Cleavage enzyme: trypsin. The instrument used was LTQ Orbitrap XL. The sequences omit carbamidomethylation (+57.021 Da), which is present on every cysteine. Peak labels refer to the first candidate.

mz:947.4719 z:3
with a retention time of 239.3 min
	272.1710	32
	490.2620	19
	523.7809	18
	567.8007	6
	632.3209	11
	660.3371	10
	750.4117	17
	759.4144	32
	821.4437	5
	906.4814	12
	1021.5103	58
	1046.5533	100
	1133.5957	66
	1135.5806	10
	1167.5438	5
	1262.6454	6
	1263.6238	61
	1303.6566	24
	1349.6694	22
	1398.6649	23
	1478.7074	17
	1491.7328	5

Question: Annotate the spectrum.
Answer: 490.2620 is y4, 523.7809 is y9(2+), 567.8007 is b10(2+), 632.3209 is b11(2+), 660.3371 is b6, 750.4117 is y6, 759.4144 is b7, 821.4437 is y7, 906.4814 is b8, 1021.5103 is b9, 1046.5533 is y9, 1133.5957 is y10, 1262.6454 is y11, 1263.6238 is b11, 1349.6694 is y12, 1478.7074 is y13, 1491.7328 is b13

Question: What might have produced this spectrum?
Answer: RFAGIDVFDIEVESESPQAFIDTVR (almost certain, 99%)

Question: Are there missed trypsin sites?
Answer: 1: after R1.